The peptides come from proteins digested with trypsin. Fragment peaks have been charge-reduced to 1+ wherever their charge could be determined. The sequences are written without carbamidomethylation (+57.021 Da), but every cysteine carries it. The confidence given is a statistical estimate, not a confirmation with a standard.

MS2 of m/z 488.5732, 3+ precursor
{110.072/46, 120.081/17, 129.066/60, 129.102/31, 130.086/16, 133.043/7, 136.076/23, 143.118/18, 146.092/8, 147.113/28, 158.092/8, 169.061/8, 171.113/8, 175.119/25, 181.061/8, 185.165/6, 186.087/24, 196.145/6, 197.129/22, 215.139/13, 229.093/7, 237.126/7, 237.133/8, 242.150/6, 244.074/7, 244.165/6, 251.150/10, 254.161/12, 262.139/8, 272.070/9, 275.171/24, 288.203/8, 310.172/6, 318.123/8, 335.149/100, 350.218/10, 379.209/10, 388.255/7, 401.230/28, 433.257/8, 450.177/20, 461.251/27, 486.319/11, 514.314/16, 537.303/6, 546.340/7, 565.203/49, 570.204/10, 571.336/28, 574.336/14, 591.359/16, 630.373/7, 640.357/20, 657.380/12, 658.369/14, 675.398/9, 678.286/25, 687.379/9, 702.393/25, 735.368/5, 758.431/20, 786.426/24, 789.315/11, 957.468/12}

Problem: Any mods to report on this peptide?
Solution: No reportable modification.

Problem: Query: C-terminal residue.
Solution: Arginine, R.

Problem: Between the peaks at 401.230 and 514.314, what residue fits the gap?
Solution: Measured gap 113.084 versus residue mass 113.084: a match to leucine or isoleucine (L/I).

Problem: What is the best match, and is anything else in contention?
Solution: {"RPFIGSQIDDCR": "99%"}

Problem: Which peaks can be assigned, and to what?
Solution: 175.119 y_1+ | 335.149 y_2+ | 450.177 y_3+ | 565.203 y_4+ | 678.286 y_5+ | 254.161 b_2+ | 401.230 b_3+ | 514.314 b_4+ | 571.336 b_5+ | 658.369 b_6+ | 786.426 b_7+ | 158.092 y_1-NH3+ | 318.123 y_2-NH3+ | 789.315 y_6-NH3+ | 237.133 b_2-NH3+ | 640.357 b_6-H2O+ | 486.319 a_4+ | 630.373 a_6+ | 758.431 a_7+ | 120.081 immonium F | 133.043 immonium C(cam)

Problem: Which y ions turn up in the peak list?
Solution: y1, y2, y3, y4 and y5.

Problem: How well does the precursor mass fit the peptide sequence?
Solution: The mass error is -0.6 ppm, as the calculated m/z is 488.5735.

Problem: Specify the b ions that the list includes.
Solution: b2, b3, b4, b5, b6 and b7.